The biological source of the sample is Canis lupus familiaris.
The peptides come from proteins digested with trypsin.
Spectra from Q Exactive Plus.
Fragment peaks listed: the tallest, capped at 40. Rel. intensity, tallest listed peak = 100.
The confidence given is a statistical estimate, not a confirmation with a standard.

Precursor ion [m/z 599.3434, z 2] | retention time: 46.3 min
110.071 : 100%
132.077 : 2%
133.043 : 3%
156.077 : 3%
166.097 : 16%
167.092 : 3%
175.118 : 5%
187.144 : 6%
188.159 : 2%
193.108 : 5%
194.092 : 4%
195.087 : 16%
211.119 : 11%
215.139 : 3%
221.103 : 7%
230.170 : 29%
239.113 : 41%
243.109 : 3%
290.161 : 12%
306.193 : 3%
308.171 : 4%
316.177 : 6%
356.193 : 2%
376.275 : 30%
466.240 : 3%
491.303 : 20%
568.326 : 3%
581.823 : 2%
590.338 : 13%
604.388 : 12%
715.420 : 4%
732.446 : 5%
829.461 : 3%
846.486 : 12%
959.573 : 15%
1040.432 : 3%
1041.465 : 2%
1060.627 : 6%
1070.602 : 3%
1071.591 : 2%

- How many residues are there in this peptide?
  Peptide length = 8 residues.

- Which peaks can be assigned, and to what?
  - y1 +K(tmt), 376.28
- y2 +D, 491.30
- y3 +I, 604.39
- y4 +Q, 732.45
- y5 +N, 846.49
- y6 +L, 959.57
- y7 +T, 1060.63
- b2 +HT, 239.11
- b4 +LN, 466.24
- y4-NH3, 715.42
- y5-NH3, 829.46
- b2-H2O, 221.10
- a2, 211.12
- parent-H2O^2, 590.34
- TL-CO internal, 187.14
- TL internal, 215.14
- NQ internal, 243.11
- LNQ internal, 356.19
- imm H, 110.07
- intact tag, 230.17

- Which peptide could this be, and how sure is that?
  HTLNQIDK(tmt)
How sure: 99%